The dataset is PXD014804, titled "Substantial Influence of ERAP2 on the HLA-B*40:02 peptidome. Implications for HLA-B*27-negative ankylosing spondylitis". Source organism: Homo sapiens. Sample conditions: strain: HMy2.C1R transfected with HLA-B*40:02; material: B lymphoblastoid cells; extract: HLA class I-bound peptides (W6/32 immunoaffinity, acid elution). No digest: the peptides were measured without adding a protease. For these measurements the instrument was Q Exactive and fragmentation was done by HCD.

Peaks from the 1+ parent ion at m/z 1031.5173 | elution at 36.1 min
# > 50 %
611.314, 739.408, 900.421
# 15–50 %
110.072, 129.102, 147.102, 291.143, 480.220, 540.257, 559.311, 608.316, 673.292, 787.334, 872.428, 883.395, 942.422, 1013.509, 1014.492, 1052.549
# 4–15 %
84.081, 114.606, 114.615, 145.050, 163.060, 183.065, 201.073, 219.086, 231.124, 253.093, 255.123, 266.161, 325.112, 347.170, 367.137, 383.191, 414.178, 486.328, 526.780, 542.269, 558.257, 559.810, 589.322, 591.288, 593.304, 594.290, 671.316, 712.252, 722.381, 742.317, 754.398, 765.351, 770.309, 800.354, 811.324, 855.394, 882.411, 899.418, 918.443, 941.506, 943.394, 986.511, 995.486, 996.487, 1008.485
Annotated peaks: imm K-NH3 84.081 | imm H 110.072 | internal-HD 253.093 | internal-KH 266.161 | internal-HDN 367.137 | internal-HDNL 480.220 | b4-H2O 540.257 | y5-H2O 593.304 | y5-NH3 594.290 | y5 611.314 | b5 673.292 | y6-NH3 722.381 | y6 739.408 | b6-NH3 770.309 | b6 787.334 | a7 872.428 | b7-H2O 882.411 | b7-NH3 883.395 | b7 900.421 | precursor-H2O 1013.509 | precursor-NH3 1014.492
Peptide call: YEKHDNLL 99%
Mods: none; Calculated monoisotopic mass: 1030.5084 Da; Precursor mass error: +1.6 ppm; Intensity explained: 53%; Bonds covered: 5 of 7; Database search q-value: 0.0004
Probable second peptide in the scan: FEHKEEVL/1 at m/z 1030.52, with b3 414.178 | b4 542.269 | b5 671.316 | b6 800.354 | b7 899.418